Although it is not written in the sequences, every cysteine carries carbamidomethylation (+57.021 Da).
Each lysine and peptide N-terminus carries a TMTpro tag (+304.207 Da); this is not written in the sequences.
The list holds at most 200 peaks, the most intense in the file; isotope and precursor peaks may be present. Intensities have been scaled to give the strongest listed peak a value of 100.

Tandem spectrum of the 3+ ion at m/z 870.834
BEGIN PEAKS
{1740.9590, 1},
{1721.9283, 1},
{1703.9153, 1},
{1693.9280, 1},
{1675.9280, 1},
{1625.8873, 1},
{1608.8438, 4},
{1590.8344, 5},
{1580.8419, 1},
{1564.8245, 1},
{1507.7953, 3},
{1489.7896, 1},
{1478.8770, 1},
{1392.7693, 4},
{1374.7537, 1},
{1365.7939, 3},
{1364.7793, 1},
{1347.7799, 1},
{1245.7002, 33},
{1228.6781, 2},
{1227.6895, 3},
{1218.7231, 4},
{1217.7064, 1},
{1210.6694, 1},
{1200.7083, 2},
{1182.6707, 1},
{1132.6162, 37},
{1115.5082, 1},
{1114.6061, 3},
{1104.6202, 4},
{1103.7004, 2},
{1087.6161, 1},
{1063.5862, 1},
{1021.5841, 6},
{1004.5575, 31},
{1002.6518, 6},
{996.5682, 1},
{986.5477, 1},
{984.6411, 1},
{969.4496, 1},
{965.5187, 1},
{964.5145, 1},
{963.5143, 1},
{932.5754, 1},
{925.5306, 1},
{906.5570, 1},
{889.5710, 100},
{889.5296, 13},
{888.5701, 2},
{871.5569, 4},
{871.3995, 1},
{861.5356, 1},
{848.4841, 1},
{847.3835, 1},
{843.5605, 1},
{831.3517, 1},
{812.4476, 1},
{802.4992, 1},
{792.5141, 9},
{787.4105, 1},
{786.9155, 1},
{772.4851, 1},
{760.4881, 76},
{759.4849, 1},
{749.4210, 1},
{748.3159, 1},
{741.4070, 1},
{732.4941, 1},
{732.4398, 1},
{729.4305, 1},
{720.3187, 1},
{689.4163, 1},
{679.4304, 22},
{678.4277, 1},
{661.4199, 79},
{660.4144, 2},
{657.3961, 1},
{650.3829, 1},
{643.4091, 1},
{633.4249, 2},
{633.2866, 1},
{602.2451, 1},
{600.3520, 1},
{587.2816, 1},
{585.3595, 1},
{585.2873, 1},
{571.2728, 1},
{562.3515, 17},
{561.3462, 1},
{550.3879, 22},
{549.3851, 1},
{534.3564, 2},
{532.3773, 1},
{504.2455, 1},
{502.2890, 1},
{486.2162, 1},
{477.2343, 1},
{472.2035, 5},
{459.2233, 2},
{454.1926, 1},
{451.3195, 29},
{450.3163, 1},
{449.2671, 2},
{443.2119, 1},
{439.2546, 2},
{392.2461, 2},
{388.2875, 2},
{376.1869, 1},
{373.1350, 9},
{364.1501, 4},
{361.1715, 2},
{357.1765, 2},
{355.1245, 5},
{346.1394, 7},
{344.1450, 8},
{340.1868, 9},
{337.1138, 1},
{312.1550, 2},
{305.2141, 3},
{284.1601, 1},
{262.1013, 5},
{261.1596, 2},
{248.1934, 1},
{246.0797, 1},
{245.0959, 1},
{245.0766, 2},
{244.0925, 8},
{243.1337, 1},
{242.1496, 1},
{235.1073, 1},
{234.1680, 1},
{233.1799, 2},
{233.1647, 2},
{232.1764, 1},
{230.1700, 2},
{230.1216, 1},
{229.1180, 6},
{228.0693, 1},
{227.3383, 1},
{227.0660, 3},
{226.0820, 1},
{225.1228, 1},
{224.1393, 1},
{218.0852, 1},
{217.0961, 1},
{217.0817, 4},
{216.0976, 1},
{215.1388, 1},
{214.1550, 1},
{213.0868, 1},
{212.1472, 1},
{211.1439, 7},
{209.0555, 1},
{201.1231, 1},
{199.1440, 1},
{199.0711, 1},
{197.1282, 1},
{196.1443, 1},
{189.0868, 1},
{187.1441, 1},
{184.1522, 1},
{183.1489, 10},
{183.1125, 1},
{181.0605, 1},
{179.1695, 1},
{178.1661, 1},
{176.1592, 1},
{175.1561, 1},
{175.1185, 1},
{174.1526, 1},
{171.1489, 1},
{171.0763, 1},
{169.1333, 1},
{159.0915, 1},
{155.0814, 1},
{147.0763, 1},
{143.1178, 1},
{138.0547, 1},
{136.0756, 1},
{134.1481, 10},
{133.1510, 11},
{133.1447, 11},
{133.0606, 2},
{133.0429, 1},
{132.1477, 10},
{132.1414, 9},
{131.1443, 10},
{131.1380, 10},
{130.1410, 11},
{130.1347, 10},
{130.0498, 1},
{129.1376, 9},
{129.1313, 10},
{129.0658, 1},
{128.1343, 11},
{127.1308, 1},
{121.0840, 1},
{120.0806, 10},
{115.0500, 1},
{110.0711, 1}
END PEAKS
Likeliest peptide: SGLVVEDQLFDTLPLEVK
Reliability: 99%
Other possibilities: none
Mods: only the fixed ones
Molecular formula: C107[13C]14H198N22[15N]4O36
Monoisotopic mass: 2609.4813 Da
Taxon: Rattus norvegicus
Observed mass: 2609.480 Da
Order not fixed by the main ion series: none
Matched peaks:
- immonium F, 120.0806
- immonium F 13C, 121.0840
- reporter ion, 127.1308
- reporter ion, 128.1343
- reporter ion, 129.1313
- reporter ion, 129.1376
- reporter ion, 130.1347
- reporter ion, 130.1410
- reporter ion, 131.1380
- reporter ion, 131.1443
- reporter ion, 132.1414
- reporter ion, 132.1477
- reporter ion, 133.1447
- reporter ion, 133.1510
- reporter ion, 134.1481
- internal VV-CO, 171.1489
- internal LP-CO, 183.1489
- internal LP-CO 13C, 184.1522
- internal TL-CO, 187.1441
- internal DT-CO, 189.0868
- internal TL-H2O, 197.1282
- internal DT-H2O, 199.0711
- internal VV, 199.1440
- internal VE-CO, 201.1231
- internal LP, 211.1439
- internal LP 13C, 212.1472
- internal QL-CO, 214.1550
- internal TL, 215.1388
- internal DQ-CO, 216.0976
- internal DT, 217.0817
- internal DT 13C, 218.0852
- internal LE-H2O, 225.1228
- internal ED-H2O, 227.0660
- internal ED-H2O 13C, 228.0693
- internal VE, 229.1180
- internal VE 13C, 230.1216
- internal LF-CO, 233.1647
- internal LF-CO 13C, 234.1680
- internal QL, 242.1496
- internal LE, 243.1337
- internal DQ, 244.0925
- internal ED, 245.0766
- internal DQ 13C, 245.0959
- internal ED 13C, 246.0797
- internal LF, 261.1596
- whole tag, 305.2141
- internal PLE, 340.1868
- internal VED, 344.1450
- internal FDT-H2O, 346.1394
- internal EDQ-H2O, 355.1245
- internal DQL, 357.1765
- internal FDT, 364.1501
- internal EDQ, 373.1350
- internal LFD, 376.1869
- b(1)+, 392.2461
- internal PLEV, 439.2546
- internal VVED, 443.2119
- b(2)+, 449.2671
- y(1)+, 451.3195
- internal VEDQ, 472.2035
- internal LFDT, 477.2343
- internal EDQL, 486.2162
- internal DQLF, 504.2455
- y(2)-H2O+, 532.3773
- a(3)+, 534.3564
- y(2)+, 550.3879
- b(3)+, 562.3515
- a(4)+, 633.4249
- b(4)-H2O+, 643.4091
- b(4)+, 661.4199
- y(3)+, 679.4304
- a(5)+, 732.4941
- b(5)+, 760.4881
- y(4)+, 792.5141
- a(6)+, 861.5356
- b(6)+, 889.5296
- y(5)+, 889.5710
- y(6)-H2O+, 984.6411
- b(7)-H2O+, 986.5477
- y(6)+, 1002.6518
- b(7)+, 1004.5575
- y(7)+, 1103.7004
- a(8)+, 1104.6202
- b(8)-H2O+, 1114.6061
- b(8)+, 1132.6162
- y(8)-H2O+, 1200.7083
- a(9)+, 1217.7064
- y(8)+, 1218.7231
- b(9)-H2O+, 1227.6895
- b(9)+, 1245.7002
- y(9)-H2O+, 1347.7799
- a(10)+, 1364.7793
- y(9)+, 1365.7939
- b(10)-H2O+, 1374.7537
- b(10)+, 1392.7693
- y(10)+, 1478.8770
- b(11)-H2O+, 1489.7896
- b(11)+, 1507.7953
- a(12)+, 1580.8419
- b(12)-H2O+, 1590.8344
- b(12)+, 1608.8438
- a(13)+, 1693.9280
- b(13)-H2O+, 1703.9153
- b(13)+, 1721.9283

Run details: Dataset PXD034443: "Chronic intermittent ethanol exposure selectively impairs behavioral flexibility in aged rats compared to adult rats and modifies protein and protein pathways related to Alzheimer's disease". The biological material was derived from Rattus norvegicus. Sample conditions: material: hippocampus; time: aged (70 weeks old at start); tmt mix: ethanol gavage and water gavage rats; fraction: 24. The peptides come from proteins digested with trypsin. Run on Q Exactive HF.